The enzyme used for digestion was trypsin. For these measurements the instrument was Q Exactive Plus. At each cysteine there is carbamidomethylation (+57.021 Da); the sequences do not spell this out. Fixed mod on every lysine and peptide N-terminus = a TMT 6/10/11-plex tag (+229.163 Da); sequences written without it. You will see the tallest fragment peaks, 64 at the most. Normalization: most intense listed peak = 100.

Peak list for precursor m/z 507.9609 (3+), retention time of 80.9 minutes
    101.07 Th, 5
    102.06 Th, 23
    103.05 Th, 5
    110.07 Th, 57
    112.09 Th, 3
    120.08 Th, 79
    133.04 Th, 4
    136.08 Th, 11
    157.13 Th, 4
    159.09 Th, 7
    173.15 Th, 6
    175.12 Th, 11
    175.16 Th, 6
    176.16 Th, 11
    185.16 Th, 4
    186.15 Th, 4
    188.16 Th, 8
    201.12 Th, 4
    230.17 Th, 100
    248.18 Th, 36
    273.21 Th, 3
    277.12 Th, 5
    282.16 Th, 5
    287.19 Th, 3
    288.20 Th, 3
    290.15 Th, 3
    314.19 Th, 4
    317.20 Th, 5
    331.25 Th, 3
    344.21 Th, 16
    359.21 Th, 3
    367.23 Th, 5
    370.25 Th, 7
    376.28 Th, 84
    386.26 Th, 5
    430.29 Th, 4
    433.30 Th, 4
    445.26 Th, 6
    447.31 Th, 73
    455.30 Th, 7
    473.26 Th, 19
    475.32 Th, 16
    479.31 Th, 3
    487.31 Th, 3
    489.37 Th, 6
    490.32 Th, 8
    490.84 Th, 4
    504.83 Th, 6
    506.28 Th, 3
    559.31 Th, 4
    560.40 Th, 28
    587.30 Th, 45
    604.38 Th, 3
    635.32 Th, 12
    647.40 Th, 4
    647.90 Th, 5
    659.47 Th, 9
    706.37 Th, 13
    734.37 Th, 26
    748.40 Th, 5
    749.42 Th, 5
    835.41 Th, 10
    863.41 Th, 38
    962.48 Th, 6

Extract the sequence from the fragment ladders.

The precursor ion (m/z 507.9609, charge 3+) has a neutral mass of 1520.861 Da.

y ladder, starting at 19.018 for water plus a proton, read from the C-terminus:
y1 376.28: +357.26 = K(+229.16)
y2 447.31: +71.03 = A
y3 560.40: +113.09 = L/I
y4 659.47: +99.07 = V
Step from the final y ion to the whole peptide (MH+): 862.40 = a gap, not read here

Here is the b series, read from the N-terminus and starting from a proton (1.007):
b1 344.21: +343.20 = N with the terminal +229.16
b2 473.26: +129.05 = E
b3 587.30: +114.04 = N
b4 734.37: +147.07 = F
b5 863.41: +129.04 = E
b6 962.48: +99.07 = V
Subtracting water and the last b ion from MH+: 541.38 = a gap, not read here

Match: NENFEVIAK, calculated mass 1520.860 Da. These steps cannot tell L from I.

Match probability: 99%
Labelled peaks: imm(E) (102.06) | imm(F) (120.08) | cleaved tag (230.17) | int FE (277.12) | b1 (344.21) | y1 (376.28) | y2-17 (430.29) | a2 (445.26) | y2 (447.31) | b2 (473.26) | a3 (559.31) | y3 (560.40) | b3 (587.30) | y4 (659.47) | a4 (706.37) | b4 (734.37) | a5 (835.41) | b5 (863.41) | b6 (962.48)